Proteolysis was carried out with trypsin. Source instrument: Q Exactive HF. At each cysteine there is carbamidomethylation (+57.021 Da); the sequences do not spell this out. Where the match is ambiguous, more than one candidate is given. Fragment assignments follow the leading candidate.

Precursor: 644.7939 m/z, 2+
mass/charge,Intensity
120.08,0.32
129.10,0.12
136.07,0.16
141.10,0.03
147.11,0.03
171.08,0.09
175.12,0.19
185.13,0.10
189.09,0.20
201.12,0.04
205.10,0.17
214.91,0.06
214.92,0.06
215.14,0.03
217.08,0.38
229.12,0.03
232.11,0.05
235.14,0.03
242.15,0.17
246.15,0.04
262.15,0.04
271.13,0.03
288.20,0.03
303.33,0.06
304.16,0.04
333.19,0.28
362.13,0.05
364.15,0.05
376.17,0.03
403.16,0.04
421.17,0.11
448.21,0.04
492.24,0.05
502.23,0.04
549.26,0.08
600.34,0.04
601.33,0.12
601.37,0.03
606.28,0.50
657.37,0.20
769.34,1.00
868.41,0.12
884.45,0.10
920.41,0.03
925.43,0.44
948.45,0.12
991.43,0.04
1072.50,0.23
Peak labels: {"120.08": "Imm-F", "136.07": "Imm-Y", "175.12": "y1", "189.09": "a2", "205.10": "internal FG", "217.08": "b2", "304.16": "internal FGV", "333.19": "y3", "364.15": "b3", "376.17": "y7-H2O^2", "403.16": "b4-H2O", "421.17": "b4", "448.21": "y4", "502.23": "b5-H2O", "549.26": "y5", "606.28": "y6", "769.34": "y7", "868.41": "y8", "925.43": "y9", "1072.50": "y10"}
Match: SEFGVYGTDTGR 0.99
PTMs: none | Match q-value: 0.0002 | Observed mass: 1287.573 Da